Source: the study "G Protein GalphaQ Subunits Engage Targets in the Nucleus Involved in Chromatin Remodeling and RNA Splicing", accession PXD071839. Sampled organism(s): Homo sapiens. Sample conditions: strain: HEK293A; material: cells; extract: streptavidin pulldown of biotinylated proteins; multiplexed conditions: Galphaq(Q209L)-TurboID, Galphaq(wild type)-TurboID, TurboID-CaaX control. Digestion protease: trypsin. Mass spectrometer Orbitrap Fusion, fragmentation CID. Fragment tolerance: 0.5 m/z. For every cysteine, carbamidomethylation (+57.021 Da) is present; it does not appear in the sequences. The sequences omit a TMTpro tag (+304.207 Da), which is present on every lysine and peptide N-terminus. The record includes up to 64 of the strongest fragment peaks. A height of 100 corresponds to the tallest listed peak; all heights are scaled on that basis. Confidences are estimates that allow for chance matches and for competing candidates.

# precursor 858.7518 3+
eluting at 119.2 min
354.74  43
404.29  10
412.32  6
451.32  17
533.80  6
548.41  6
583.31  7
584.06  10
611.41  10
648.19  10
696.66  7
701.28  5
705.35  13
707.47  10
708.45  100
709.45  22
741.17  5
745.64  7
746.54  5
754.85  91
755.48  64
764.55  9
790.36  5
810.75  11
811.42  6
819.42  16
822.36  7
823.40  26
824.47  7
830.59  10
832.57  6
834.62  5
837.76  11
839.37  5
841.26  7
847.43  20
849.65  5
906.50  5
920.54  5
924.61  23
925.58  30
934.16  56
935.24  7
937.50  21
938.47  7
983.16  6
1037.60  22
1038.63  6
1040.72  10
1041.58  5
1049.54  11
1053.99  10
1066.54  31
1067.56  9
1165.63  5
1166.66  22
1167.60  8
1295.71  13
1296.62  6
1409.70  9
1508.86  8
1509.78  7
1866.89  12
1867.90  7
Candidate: VSCLCLEENVENDPCK - 0.99
PTMs: only the fixed ones | Molecular formula: C94[13C]14H178N24[15N]4O37S3 | Calculated monoisotopic mass: 2573.2421 Da | Precursor error: -3.3 ppm | Explained intensity: 70% | Bonds covered: 13 of 15 | From protein: Triple functional domain protein (TRIO, O75962) | Protein positions: 2220-2235 | Observed mass: 2573.234 Da | Order taken from the database: S2-L4
Fragment assignments: 708.45 = y3, 754.85 = b10^2+, 934.16 = b13^2+, 354.74 = y3^2+, 1066.54 = y6, 823.40 = y4, 924.61 = b5, 1166.66 = b7, 1037.60 = b6, 709.45 = y3 iso1, 937.50 = y5, 451.32 = y1, 819.42 = b11^2+, 1295.71 = b8, 1866.89 = b13, 1049.54 = y6-17, 584.06 = b7^2+, 648.19 = b8^2+, 611.41 = y2, 404.29 = b1, 1067.56 = y6 iso1, 764.55 = b4, 1409.70 = b9, 1508.86 = b10, 1167.60 = b7 iso1, 1867.90 = b13 iso1, 938.47 = y5 iso1, 583.31 = y7^2+, 1509.78 = b10 iso1, 824.47 = y4 iso1, 1038.63 = b6 iso1, 412.32 = y4^2+, 533.80 = y6^2+, 1296.62 = b8 iso1, 1165.63 = y7, 920.54 = y5-17